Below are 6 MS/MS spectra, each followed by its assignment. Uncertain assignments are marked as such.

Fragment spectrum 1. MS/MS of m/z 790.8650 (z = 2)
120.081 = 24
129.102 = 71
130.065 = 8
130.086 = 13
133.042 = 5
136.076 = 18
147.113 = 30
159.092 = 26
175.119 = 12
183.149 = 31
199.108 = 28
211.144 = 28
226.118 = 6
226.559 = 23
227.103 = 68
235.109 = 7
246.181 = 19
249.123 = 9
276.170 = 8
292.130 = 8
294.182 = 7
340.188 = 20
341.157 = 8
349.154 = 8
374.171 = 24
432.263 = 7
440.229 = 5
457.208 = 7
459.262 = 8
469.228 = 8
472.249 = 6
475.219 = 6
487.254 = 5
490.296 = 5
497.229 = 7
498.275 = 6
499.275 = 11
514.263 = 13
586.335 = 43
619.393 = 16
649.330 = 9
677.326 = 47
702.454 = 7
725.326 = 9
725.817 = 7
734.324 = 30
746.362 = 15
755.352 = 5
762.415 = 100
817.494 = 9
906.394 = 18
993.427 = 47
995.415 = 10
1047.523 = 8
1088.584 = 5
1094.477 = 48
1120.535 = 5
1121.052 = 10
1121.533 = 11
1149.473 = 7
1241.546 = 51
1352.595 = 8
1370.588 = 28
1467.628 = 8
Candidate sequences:
- LPQ[Deamidated]FTSC[Carbamidomethyl]C[Carbamidomethyl]PGWVK (very strong)
Backbone bonds with an ion: 11 of 12
Order taken from the database: P9-G10
Peak assignments:
- 120.081: immonium F
- 129.102: y1-H2O
- 130.086: y1-NH3
- 133.042: immonium C(cam)
- 147.113: y1
- 159.092: immonium W
- 183.149: a2
- 199.108: int. PQ[Deamidated]-CO
- 211.144: b2
- 227.103: int. PQ[Deamidated]
- 246.181: y2
- 249.123: int. FT
- 340.188: b3
- 374.171: int. PQ[Deamidated]F
- 432.263: y3
- 440.229: int. PGWV
- 459.262: a4
- 475.219: int. PQ[Deamidated]FT
- 487.254: b4
- 586.335: y5
- 725.326: y12-H2O 2+
- 725.817: y12-NH3 2+
- 734.324: y12 2+
- 746.362: y6
- 906.394: y7
- 993.427: y8
- 1094.477: y9
- 1149.473: b10
- 1241.546: y10
- 1370.588: y11
- 1467.628: y12

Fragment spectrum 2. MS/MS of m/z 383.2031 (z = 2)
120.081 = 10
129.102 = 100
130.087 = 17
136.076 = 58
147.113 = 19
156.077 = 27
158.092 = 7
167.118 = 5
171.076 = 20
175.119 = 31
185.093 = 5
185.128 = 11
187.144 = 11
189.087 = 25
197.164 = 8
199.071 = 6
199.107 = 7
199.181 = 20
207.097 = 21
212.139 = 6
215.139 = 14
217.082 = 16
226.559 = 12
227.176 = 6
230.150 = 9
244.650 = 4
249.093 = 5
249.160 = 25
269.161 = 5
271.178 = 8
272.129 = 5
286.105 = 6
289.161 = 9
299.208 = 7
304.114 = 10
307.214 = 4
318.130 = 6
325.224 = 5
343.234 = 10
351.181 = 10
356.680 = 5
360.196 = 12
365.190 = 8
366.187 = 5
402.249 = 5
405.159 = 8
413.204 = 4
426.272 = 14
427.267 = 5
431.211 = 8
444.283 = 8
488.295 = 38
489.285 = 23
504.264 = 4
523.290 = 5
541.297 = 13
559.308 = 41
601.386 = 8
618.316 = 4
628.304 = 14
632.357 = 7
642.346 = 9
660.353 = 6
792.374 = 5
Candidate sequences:
- KTITDTS (very strong)
Backbone bonds with an ion: 5 of 6
Cleavage: one end was not made by the enzyme
Order taken from the database: K1-T2
Peak assignments:
- 189.087: y2-H2O
- 207.097: y2
- 212.139: b2-H2O
- 230.150: b2
- 304.114: y3-H2O
- 318.130: int. TDT
- 325.224: b3-H2O
- 343.234: b3
- 405.159: y4-H2O
- 426.272: b4-H2O
- 431.211: int. TITD
- 444.283: b4
- 541.297: b5-H2O
- 559.308: b5
- 632.357: a6
- 642.346: b6-H2O
- 660.353: b6

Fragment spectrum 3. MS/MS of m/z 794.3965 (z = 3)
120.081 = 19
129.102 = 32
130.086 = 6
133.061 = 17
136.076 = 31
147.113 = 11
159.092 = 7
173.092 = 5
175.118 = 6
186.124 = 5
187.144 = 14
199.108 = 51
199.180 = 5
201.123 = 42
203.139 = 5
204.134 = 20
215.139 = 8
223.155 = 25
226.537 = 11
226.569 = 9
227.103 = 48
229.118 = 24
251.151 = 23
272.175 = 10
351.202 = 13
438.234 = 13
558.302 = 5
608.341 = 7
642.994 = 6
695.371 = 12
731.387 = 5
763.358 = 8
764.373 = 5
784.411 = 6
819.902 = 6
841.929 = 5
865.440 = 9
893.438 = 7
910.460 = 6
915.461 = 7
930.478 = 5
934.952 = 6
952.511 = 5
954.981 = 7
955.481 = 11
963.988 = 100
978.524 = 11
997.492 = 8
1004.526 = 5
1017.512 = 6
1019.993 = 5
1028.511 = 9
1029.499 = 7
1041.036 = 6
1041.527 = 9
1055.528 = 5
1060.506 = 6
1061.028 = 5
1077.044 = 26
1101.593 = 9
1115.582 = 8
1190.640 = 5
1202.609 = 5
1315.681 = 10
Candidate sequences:
- VEPEPFDRPFGLSSQSGLSFGK (very strong)
Backbone bonds with an ion: 14 of 21
Cleavage: one end was not made by the enzyme
Order taken from the database: V1-E2, R8-L12, S14-Q15, G17-L18
Peak assignments:
- 120.081: immonium F
- 129.102: y1-H2O
- 130.086: y1-NH3
- 147.113: y1
- 186.124: y2-H2O
- 199.108: int. EP-CO
- 201.123: a2
- 204.134: y2
- 227.103: int. EP
- 229.118: b2
- 351.202: y3
- 438.234: y4
- 608.341: y6
- 695.371: y7
- 784.411: y15 2+
- 841.929: y16 2+
- 893.438: y9-NH3
- 910.460: y9
- 915.461: y17 2+
- 954.981: y18-H2O 2+
- 955.481: y18-NH3 2+
- 963.988: y18 2+
- 997.492: y10
- 1019.993: y19-NH3 2+
- 1028.511: y19 2+
- 1077.044: y20 2+

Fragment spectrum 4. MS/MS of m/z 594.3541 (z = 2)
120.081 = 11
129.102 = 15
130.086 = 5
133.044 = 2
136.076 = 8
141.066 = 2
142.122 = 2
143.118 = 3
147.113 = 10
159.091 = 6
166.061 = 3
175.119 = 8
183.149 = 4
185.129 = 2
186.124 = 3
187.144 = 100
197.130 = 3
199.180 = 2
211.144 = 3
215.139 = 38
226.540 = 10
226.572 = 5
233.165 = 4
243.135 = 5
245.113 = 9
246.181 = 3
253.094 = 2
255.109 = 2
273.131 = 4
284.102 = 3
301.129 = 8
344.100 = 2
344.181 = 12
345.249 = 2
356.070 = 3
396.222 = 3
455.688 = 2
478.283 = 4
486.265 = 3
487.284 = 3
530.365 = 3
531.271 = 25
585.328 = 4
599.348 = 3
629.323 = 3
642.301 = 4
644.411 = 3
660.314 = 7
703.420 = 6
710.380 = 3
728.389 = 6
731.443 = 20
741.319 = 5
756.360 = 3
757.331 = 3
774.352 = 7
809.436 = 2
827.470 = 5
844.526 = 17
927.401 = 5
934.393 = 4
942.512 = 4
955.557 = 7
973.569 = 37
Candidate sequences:
- TIELSNGKVVK (very strong)
Backbone bonds with an ion: 8 of 10
Cleavage: one end was not made by the enzyme
Order taken from the database: T1-I2, G7-K8
Peak assignments:
- 129.102: y1-H2O
- 130.086: y1-NH3
- 147.113: y1
- 186.124: int. GK
- 187.144: a2
- 197.130: b2-H2O
- 215.139: b2
- 243.135: int. IE
- 246.181: y2
- 344.181: b3
- 345.249: y3
- 478.283: y9-H2O 2+
- 487.284: y9 2+
- 530.365: y5
- 644.411: y6
- 731.443: y7
- 844.526: y8
- 955.557: y9-H2O
- 973.569: y9

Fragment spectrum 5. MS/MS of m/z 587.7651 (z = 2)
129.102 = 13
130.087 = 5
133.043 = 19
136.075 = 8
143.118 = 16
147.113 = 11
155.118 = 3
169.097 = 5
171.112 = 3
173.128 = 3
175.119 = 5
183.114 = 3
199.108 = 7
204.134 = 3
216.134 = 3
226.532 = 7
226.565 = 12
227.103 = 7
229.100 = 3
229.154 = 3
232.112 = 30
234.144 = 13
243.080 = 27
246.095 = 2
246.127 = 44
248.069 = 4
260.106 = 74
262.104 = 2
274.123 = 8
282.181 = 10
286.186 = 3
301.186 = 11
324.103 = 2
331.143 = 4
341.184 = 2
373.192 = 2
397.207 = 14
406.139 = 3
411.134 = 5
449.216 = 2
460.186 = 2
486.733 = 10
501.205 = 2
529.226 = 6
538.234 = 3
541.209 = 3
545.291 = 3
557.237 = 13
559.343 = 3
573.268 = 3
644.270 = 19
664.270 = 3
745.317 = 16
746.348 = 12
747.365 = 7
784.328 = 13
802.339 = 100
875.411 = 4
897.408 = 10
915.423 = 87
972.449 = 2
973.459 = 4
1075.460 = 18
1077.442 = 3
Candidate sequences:
- VC[Carbamidomethyl]LGTSC[Carbamidomethyl]YSK (very strong)
Backbone bonds with an ion: 9 of 9
Cleavage: one end was not made by the enzyme
Order taken from the database: none
Peak assignments:
- 129.102: y1-H2O
- 130.087: y1-NH3
- 133.043: immonium C(cam)
- 136.075: immonium Y
- 143.118: int. LG-CO
- 147.113: y1
- 171.112: int. LG
- 216.134: y2-H2O
- 232.112: a2
- 234.144: y2
- 246.127: int. C[Carbamidomethyl]L-CO
- 248.069: int. SC[Carbamidomethyl]
- 260.106: b2
- 274.123: int. C[Carbamidomethyl]L
- 324.103: int. C[Carbamidomethyl]Y
- 331.143: int. C[Carbamidomethyl]LG
- 373.192: b3
- 397.207: y3
- 406.139: int. GTSC[Carbamidomethyl]
- 411.134: int. SC[Carbamidomethyl]Y
- 529.226: y9-H2O 2+
- 538.234: y9 2+
- 557.237: y4
- 644.270: y5
- 745.317: y6
- 784.328: y7-H2O
- 802.339: y7
- 897.408: y8-H2O
- 915.423: y8
- 1075.460: y9

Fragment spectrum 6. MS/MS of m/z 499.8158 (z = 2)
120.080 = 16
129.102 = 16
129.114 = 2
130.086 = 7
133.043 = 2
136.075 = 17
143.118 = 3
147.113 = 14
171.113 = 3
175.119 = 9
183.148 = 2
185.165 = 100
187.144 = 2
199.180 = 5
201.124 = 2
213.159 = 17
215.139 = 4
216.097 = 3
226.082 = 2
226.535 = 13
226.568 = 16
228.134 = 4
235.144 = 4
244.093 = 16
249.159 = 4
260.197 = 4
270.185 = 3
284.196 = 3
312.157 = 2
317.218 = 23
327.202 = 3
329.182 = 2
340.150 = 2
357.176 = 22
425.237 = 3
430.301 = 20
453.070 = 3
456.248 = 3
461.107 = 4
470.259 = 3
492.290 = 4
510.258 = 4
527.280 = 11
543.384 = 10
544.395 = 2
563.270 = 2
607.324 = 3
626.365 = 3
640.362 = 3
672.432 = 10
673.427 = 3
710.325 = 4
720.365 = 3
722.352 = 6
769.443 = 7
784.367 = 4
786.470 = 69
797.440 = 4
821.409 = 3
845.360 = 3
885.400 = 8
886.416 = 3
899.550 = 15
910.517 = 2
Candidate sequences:
- VINEIIGIK (weak)
- VINELIGIK (weak)
Mass alone cannot separate the I and L versions.
Peak assignments, taking the likeliest candidate:
- 129.102: y1-H2O
- 130.086: y1-NH3
- 143.118: int. IG-CO
- 147.113: y1
- 171.113: int. IG
- 185.165: a2
- 213.159: b2
- 216.097: int. NE-CO
- 226.082: int. NE-H2O
- 228.134: int. IN
- 244.093: int. NE
- 260.197: y2
- 284.196: int. IIG
- 317.218: y3
- 327.202: b3
- 357.176: int. INE
- 430.301: y4
- 456.248: b4
- 470.259: int. INEI
- 543.384: y5
- 672.432: y6
- 769.443: y7-NH3
- 786.470: y7
- 899.550: y8

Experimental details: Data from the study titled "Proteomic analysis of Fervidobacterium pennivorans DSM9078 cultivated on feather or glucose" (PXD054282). Species of origin: Fervidobacterium pennivorans DSM 9078. The sample was digested using trypsin. The measurements were made on Orbitrap Exploris 480.